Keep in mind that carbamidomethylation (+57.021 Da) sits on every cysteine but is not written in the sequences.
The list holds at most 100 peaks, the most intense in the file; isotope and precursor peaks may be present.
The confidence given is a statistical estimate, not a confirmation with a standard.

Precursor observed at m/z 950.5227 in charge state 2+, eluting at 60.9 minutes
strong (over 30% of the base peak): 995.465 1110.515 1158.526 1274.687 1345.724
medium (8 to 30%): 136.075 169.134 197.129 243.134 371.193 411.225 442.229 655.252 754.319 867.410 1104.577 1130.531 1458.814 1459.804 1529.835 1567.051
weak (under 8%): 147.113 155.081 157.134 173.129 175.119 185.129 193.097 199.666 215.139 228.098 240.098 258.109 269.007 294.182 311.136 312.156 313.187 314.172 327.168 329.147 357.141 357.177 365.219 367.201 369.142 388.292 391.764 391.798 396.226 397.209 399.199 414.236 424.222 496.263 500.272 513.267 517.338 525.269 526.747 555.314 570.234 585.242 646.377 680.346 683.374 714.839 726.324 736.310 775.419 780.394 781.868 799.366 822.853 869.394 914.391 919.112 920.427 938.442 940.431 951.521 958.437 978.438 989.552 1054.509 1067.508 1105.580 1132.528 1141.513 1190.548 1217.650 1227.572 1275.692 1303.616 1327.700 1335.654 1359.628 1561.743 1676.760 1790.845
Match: IEQAIAGIDTLEEELKK
Confidence in the match: near certain
Formula: C83H142N20O30
Protein: Uncharacterized protein (FUT82_04485, A0A0B7GW31)
Residues whose order the peaks leave open: I1-E2, T10-L11, L15-K16
Matched peaks: 147.113 y1, 215.139 a2, 243.134 b2, 311.136 internal-EQA-H2O, 313.187 internal-QAI, 329.147 internal-EQA, 357.177 internal-AGID, 371.193 b3, 388.292 y3, 414.236 a4, 424.222 b4-H2O, 442.229 b4, 500.272 internal-EELK, 517.338 y4, 555.314 b5, 646.377 y5, 683.374 b7, 775.419 y6, 989.552 y8, 1104.577 y9, 1105.580 y9 isotope, 1217.650 y10, 1274.687 y11, 1275.692 y11 isotope, 1327.700 y12-H2O, 1345.724 y12, 1458.814 y13, 1529.835 y14

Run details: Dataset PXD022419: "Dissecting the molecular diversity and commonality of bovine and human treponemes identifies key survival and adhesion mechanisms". Sample conditions: organism: Treponema phagedenis; material: cell pellet. Proteolytic enzyme: trypsin. Measurements were performed with Q Exactive as the instrument.